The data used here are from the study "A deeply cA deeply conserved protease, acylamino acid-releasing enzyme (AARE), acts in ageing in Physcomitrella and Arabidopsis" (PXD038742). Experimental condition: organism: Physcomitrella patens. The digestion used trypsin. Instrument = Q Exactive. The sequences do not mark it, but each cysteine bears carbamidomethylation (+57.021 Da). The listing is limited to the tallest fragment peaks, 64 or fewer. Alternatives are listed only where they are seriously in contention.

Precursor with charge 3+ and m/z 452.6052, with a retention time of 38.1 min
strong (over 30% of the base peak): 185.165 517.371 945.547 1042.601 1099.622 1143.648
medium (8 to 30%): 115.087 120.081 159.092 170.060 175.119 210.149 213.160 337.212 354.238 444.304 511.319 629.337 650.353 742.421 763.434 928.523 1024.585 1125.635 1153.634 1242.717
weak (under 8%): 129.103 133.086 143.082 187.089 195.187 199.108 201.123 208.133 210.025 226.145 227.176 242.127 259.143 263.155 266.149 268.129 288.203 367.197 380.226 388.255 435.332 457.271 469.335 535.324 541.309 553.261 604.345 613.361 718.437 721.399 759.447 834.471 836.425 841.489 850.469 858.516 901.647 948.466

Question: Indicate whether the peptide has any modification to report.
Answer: Nope.

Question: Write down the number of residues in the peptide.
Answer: 12 residues long.

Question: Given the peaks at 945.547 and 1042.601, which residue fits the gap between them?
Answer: A difference of 97.054 is observed; it matches proline (P), residue mass 97.053.

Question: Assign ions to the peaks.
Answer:
175.119 y1 +R
288.203 y2 +L
444.304 y3 +R
759.447 y6 +LSD
380.226 y6²⁺
858.516 y7 +V
945.547 y8 +S
1042.601 y9 +P
1143.648 y10 +T
1242.717 y11 +V
213.160 b2 +LV
629.337 y5-NH3
742.421 y6-NH3
841.489 y7-NH3
928.523 y8-NH3
1024.585 y9-H2O
1125.635 y10-H2O
185.165 a2
199.108 internal TP
201.123 internal VT

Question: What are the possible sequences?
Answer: {"LVTPSVLSDRLR": 0.99}
Probable co-eluting peptide: AALDFLQK, charge 2, m/z 453.26; its peaks: b2 143.082, y3 388.255, y4 535.324, y5 650.353, y6 763.434, y7 834.471